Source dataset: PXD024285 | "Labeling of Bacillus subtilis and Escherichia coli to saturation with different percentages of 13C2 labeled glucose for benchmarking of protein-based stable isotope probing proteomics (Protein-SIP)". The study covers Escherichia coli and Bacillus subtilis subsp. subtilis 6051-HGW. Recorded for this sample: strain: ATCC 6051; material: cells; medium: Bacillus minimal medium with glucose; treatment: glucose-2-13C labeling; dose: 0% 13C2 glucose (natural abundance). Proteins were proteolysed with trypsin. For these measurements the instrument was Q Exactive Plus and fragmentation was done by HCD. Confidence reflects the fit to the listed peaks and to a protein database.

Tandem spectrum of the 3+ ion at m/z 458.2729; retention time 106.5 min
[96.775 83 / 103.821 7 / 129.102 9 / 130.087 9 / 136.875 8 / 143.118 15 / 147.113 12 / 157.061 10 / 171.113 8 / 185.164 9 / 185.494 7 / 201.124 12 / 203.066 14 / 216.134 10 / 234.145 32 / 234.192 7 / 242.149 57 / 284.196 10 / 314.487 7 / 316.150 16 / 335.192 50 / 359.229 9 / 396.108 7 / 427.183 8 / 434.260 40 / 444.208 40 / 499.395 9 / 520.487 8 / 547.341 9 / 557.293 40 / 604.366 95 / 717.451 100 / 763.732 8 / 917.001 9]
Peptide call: SDLQLVLGLVTSK 0.99
Formula: C61H109N15O20; Precursor mass error: -0.3 ppm; Bonds covered: 11 of 12; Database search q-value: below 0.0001; Species: Bacillus subtilis; Observed mass: 1371.797 Da; Order taken from the database: S1-D2
Ions assigned: y1 (147.113); y2 (234.145); y3 (335.192); y4 (434.260); y5 (547.341); y6 (604.366); y7 (717.451); y7 2+ (359.229); b2 (203.066); b3 (316.150); b4 (444.208); b5 (557.293); y1-H2O (129.102); y1-NH3 (130.087); y2-H2O (216.134); b4-NH3 (427.183); int(LG-CO) (143.118); int(LG) (171.113); int(VT) (201.124); int(LQ) (242.149); int(LGL) (284.196)